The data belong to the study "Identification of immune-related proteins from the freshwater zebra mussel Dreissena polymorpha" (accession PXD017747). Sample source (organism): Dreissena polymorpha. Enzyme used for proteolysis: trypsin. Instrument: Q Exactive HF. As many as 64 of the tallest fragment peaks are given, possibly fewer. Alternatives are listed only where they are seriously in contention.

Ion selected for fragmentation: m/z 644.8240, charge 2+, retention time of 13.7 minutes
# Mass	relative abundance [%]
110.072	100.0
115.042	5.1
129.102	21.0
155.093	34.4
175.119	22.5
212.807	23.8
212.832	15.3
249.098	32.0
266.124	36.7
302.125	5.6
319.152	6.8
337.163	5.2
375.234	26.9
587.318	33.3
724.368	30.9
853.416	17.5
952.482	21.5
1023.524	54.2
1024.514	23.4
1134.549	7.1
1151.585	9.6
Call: HQAVEHPDVTR
Confidence in the match: almost certain
Formula: C54H85N19O18
Calculated monoisotopic mass: 1287.6320 Da
Precursor error: +1.1 ppm
Bonds covered: 8 of 10
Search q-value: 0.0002
Source protein: Microsomal glutathione S-transferase 1 (DPMN_103312, A0A9D4JZ27)
Order not shown by the fragments: P7-D8, V9-T10
Explained peaks:
ion	m/z
y1	175.119
y3	375.234
y5	587.318
y6	724.368
y7	853.416
y8	952.482
y9	1023.524
y10	1151.585
b2	266.124
b3	337.163
y10-NH3	1134.549
b2-NH3	249.098
b3-H2O	319.152
H immonium	110.072